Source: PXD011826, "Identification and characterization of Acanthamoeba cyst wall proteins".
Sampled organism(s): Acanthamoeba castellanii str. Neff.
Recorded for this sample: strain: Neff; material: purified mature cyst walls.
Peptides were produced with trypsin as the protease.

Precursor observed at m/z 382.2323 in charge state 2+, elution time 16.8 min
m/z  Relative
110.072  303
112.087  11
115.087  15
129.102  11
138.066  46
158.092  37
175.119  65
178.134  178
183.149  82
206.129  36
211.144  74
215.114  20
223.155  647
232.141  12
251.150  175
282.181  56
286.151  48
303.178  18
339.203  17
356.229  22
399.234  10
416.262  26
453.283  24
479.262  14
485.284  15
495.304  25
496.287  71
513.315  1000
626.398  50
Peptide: HIPLAGR, probability 99%
Monoisotopic mass: 762.4501 Da | Explained intensity: 88% | Backbone bonds with an ion: 6 of 6 | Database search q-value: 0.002 | Source protein: Actinrelated protein 3, putative (ACA1_396540, L8HDK5) | Location: 201-207 | Taxon: Acanthamoeba castellanii | Measured neutral mass: 762.450 Da | Stretches of unproven order: none
Peak identities:
imm H: 110.072
imm R-NH3: 112.087
y1-NH3: 158.092
y1: 175.119
IP-CO internal: 183.149
IP internal: 211.144
y2-NH3: 215.114
a2: 223.155
y2: 232.141
b2: 251.150
PLA internal: 282.181
y3-NH3: 286.151
y3: 303.178
PLAG internal: 339.203
y4-NH3: 399.234
y4: 416.262
y5-NH3: 496.287
y5: 513.315
y6: 626.398